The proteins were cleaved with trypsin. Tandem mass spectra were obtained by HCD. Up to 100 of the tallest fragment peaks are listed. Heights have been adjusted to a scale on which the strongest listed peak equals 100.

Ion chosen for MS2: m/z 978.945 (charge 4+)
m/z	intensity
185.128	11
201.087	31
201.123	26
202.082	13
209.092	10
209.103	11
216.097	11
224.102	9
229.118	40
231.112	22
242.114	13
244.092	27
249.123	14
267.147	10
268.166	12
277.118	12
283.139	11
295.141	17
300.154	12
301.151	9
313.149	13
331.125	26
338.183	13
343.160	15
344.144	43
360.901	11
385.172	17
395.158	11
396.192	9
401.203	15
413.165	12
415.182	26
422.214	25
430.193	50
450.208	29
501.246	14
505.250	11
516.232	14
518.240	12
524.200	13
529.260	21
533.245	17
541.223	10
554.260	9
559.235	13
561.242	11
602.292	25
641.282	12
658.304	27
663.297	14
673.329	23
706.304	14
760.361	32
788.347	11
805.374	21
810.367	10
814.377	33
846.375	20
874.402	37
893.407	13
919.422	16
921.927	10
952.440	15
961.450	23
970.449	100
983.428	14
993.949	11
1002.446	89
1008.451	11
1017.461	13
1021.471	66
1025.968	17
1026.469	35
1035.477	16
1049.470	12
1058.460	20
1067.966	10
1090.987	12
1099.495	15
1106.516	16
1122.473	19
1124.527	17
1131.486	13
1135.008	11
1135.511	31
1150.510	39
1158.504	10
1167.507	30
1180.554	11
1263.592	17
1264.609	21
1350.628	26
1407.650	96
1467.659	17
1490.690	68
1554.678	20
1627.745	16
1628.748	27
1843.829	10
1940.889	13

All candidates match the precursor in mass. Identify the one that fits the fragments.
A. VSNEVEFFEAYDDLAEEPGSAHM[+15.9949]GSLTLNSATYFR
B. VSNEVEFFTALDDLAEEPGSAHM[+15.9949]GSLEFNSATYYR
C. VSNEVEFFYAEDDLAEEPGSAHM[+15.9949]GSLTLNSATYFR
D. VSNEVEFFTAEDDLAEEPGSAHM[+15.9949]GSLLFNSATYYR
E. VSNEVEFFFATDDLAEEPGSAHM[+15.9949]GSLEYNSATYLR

B

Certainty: secure
Fragment annotation: {"185.128": "int(AL)", "201.087": "int(AE)", "201.123": "int(SL)", "202.082": "int(SN)", "209.103": "int(AH)", "216.097": "int(GSA)", "224.102": "int(PGS-H2O)", "229.118": "int(EV)", "231.112": "int(FT-H2O)", "242.114": "int(PGS)", "244.092": "int(NE)", "249.123": "int(FT)", "267.147": "int(FF-CO)", "277.118": "int(EF)", "283.139": "b3-H2O", "295.141": "int(FF)", "300.154": "int(ALD)", "301.151": "b3", "313.149": "int(PGSA)", "331.125": "int(SNE)", "338.183": "y2", "343.160": "int(NEV)", "344.144": "int(LDD)", "396.192": "int(FFT)", "401.203": "int(TALD)", "413.165": "b4-NH3", "415.182": "int(ALDD)", "430.193": "b4", "450.208": "int(PGSAH)", "501.246": "y3", "529.260": "b5", "602.292": "y4", "641.282": "b6-NH3", "658.304": "b6", "673.329": "y5", "760.361": "y6", "788.347": "b7-NH3", "805.374": "b7", "814.377": "y14-CH4SO++", "846.375": "y14++", "874.402": "y7", "952.440": "b8", "970.449": "y18-CH4SO++", "1002.446": "y18++", "1021.471": "y8", "1035.477": "b9-H2O", "1058.460": "y19-NH3++", "1099.495": "y20-CH4SO++", "1106.516": "b10-H2O", "1124.527": "b10", "1131.486": "y20++", "1150.510": "y9", "1158.504": "y21-NH3++", "1263.592": "y10", "1350.628": "y11", "1407.650": "y12", "1467.659": "b13", "1490.690": "y13-CH4SO", "1554.678": "y13", "1627.745": "y14-CH4SO", "1628.748": "y14-CH4SO iso1"}